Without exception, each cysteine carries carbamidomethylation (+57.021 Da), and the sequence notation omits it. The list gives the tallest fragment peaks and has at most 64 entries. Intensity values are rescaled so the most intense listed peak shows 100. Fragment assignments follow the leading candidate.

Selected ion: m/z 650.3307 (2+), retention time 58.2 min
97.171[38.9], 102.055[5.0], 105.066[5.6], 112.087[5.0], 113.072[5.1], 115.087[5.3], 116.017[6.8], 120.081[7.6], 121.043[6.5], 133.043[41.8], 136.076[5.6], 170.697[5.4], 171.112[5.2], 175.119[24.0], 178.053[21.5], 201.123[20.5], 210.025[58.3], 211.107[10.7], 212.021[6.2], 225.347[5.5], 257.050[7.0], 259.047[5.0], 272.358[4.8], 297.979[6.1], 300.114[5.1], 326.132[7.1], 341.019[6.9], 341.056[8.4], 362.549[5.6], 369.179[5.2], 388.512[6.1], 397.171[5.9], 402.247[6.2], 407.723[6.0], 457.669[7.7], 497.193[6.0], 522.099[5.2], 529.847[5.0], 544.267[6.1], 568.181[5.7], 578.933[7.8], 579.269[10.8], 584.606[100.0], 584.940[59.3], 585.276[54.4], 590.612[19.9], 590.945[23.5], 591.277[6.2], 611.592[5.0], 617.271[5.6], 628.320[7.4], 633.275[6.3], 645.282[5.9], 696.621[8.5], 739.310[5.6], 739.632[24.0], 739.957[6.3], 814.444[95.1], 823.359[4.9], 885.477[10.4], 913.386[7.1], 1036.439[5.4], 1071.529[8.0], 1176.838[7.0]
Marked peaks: 814.444 (y(7)); 175.119 (y(1)); 201.123 (a(2)); 211.107 (b(2)-H2O); 885.477 (y(8)); 1071.529 (y(10)); 326.132 (b(3)-H2O); 402.247 (y(3)); 407.723 (y(7)++); 397.171 (b(4)-H2O); 112.087 (Imm-R-NH3); 102.055 (a(1))
Best hit: EVDAAPTVDLNR
Confidence in the match: 80%

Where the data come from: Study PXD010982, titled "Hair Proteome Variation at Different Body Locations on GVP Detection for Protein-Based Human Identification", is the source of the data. Taxonomy: Homo sapiens. The sample was digested using trypsin. Instrument and fragmentation method: Q Exactive, HCD.